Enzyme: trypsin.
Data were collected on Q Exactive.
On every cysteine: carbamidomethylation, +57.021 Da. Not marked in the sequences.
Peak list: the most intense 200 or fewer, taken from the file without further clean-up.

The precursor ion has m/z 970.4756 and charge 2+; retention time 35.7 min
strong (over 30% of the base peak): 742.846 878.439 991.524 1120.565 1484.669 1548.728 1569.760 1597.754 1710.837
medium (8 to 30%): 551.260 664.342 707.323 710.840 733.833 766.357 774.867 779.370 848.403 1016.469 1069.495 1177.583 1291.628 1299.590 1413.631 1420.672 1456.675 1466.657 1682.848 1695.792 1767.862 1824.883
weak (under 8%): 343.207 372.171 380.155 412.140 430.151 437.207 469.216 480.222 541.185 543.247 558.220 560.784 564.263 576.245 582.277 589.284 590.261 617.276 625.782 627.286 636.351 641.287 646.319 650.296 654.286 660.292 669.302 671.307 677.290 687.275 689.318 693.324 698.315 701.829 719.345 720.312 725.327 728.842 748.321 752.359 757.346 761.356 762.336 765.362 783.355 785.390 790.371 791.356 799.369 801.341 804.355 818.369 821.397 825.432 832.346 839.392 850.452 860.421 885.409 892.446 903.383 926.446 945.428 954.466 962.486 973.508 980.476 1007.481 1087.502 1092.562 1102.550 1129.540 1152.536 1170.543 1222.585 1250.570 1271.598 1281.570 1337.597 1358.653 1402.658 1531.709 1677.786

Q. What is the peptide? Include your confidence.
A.
1. FSYALSREDTENAILGGP (prob. 99%)

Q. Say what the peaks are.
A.
b(3)-H2O+: 380.155
b(4)+: 469.216
b(11)-H2O++: 641.287
b(11)++: 650.296
y(13)-NH3++: 671.307
b(12)-H2O++: 698.315
b(12)++: 707.323
b(13)-H2O++: 733.833
b(13)++: 742.846
b(14)-H2O++: 790.371
b(14)++: 799.369
b(7)+: 825.432
b(8)+: 954.466
b(9)+: 1069.495
b(10)-H2O+: 1152.536
b(10)+: 1170.543
a(11)+: 1271.598
b(11)-H2O+: 1281.570
b(11)+: 1299.590
y(13)+: 1358.653
b(12)+: 1413.631
a(13)+: 1456.675
b(13)-H2O+: 1466.657
b(13)+: 1484.669
a(14)+: 1569.760
b(14)+: 1597.754
a(15)+: 1682.848
b(15)+: 1710.837
b(16)+: 1767.862
b(17)+: 1824.883

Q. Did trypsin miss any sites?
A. Cleavage did not occur after R7; the total is 1.